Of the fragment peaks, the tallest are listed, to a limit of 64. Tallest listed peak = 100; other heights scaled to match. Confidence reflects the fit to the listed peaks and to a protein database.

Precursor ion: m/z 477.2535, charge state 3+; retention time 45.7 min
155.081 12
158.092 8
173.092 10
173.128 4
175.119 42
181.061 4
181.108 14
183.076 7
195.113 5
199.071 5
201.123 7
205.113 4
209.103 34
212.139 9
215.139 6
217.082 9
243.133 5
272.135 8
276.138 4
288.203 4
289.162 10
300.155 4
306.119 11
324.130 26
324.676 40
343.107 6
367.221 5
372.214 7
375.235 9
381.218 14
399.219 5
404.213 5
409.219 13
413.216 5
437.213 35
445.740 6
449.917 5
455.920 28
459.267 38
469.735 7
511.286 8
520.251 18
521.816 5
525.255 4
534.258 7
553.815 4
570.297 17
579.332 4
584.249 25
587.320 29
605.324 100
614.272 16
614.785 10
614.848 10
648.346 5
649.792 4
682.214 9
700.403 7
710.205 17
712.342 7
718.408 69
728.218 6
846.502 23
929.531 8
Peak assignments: 158.09 = y(1)-NH3, 173.13 = internal SI-CO, 175.12 = y(1), 181.11 = a(2), 201.12 = internal SI, 209.10 = b(2), 215.14 = internal LE-CO, 243.13 = internal LE, 276.14 = internal M[+15.9949]K, 288.20 = y(2), 300.16 = internal ADI, 306.12 = b(3)-H2O, 324.13 = b(3), 375.24 = y(3), 404.21 = b(7)-H2O++, 409.22 = a(4), 413.22 = b(7)++, 437.21 = b(4), 455.92 = prec-CH4SO+++, 520.25 = b(5)-CH4SO, 521.82 = y(9)-CH4SO++, 553.82 = y(9)++, 584.25 = b(5), 587.32 = y(5)-H2O, 605.32 = y(5), 648.35 = b(6)-CH4SO, 700.40 = y(6)-H2O, 712.34 = b(6), 718.41 = y(6), 846.50 = y(7)
Top hit: HADIM[+15.9949]KLETSIR
Posterior probability: 0.99
Modifications: oxidation on M5; Elemental formula: C60H104N18O20S; Explained intensity: 62%; Order not shown by the fragments: H1-A2, E8-T9

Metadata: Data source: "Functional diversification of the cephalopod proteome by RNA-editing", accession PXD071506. Species listed for the study: Homo sapiens and Doryteuthis pealeii. Protease used: trypsin. The mass spectrometer used was Orbitrap Exploris 480, with HCD as the fragmentation method.